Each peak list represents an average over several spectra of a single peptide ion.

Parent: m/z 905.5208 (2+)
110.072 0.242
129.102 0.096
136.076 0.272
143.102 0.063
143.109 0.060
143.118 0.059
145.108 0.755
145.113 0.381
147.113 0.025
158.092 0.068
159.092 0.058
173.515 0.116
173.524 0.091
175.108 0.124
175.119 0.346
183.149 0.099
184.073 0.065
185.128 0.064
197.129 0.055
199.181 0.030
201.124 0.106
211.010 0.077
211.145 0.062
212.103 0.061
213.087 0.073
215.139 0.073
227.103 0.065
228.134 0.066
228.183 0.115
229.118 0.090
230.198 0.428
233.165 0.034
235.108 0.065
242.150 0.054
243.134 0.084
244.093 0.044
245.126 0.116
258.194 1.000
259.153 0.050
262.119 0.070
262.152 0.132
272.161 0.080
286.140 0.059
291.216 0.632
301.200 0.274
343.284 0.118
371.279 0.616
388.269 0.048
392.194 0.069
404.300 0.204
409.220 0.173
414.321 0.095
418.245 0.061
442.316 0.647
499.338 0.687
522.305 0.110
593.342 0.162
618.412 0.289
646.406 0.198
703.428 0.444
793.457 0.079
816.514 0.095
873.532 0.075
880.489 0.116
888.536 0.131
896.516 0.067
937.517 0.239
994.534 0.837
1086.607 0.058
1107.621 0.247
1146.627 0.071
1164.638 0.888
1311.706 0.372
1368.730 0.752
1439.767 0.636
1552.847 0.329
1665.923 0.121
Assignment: [+144.1021]-IIAGFGLGGSSIALFSR, 99%
Chemical formula: C81[13C]3H136N21[15N]O22
Bond coverage: 15 of 16
Order taken from the database: S11-I12
Peak identities:
- 175.119: y(1) +R
- 262.152: y(2) +S
- 409.220: y(3) +F
- 522.305: y(4) +L
- 593.342: y(5) +A
- 793.457: y(7) +SI
- 880.489: y(8) +S
- 937.517: y(9) +G
- 994.534: y(10) +G
- 1107.621: y(11) +L
- 1164.638: y(12) +G
- 1311.706: y(13) +F
- 1368.730: y(14) +G
- 1439.767: y(15) +A
- 1552.847: y(16) +I
- 258.194: b(1) +[+144.1021]-I
- 371.279: b(2) +I
- 442.316: b(3) +A
- 499.338: b(4) +G
- 646.406: b(5) +F
- 703.428: b(6) +G
- 816.514: b(7) +L
- 873.532: b(8) +G
- 158.092: y(1)-NH3
- 245.126: y(2)-NH3
- 392.194: y(3)-NH3
- 1146.627: y(12)-H2O
- 1086.607: b(11)-H2O
- 230.198: a(1)
- 343.284: a(2)
- 414.321: a(3)
- 618.412: a(5)
- 896.516: parent-H2O++
- 185.128: internal IA
- 201.124: internal SI
- 228.134: internal GLG
- 235.108: internal FS
- 242.150: internal IAG
- 262.119: internal GFG
- 272.161: internal SIA
- 145.108: cleaved tag

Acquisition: The sample was taken from Plasmodium falciparum. Fragmentation: HCD.